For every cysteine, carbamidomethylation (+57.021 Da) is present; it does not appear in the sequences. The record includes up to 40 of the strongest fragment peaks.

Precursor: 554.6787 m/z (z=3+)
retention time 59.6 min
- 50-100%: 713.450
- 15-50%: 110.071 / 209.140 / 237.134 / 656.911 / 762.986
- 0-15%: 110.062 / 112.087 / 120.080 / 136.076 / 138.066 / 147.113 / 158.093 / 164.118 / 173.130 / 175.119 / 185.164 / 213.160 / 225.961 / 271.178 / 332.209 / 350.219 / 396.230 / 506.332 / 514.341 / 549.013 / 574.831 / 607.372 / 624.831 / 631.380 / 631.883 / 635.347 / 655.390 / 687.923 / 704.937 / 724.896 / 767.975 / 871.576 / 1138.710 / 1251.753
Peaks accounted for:
m/z 175.119: y1
m/z 871.576: y7
m/z 514.341: y8^2
m/z 607.372: y10^2
m/z 656.911: y11^2
m/z 713.450: y12^2
m/z 762.986: y13^2
m/z 237.134: b2
m/z 350.219: b3
m/z 635.347: b6
m/z 396.230: b7^2
m/z 574.831: b10^2
m/z 631.380: b11^2
m/z 687.923: b12^2
m/z 158.093: y1-NH3
m/z 271.178: y2-NH3
m/z 704.937: y12-NH3^2
m/z 332.209: b3-H2O
m/z 209.140: a2
m/z 185.164: internal VL-CO
m/z 213.160: internal VL
m/z 110.071: H immonium
m/z 112.087: R-NH3 immonium
m/z 120.080: F immonium
m/z 631.883: b11^2 isotope
Candidate peptides:
1. HVLVADRPFLLLIR (0.99)
Modified residues: none
Calculated mass: 1661.0141 Da
Mass error: +0.1 ppm
Explained intensity: 92%
Neutral mass: 1661.014 Da

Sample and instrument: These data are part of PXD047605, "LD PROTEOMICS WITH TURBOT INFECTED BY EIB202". Derived from Scophthalmus maximus. Sample conditions: material: liver lipid droplets; time: 48 hours post-injection; treatment: PBS injection (control). Digestion of the proteins employed trypsin. Instrument = Q Exactive HF; fragmentation = HCD.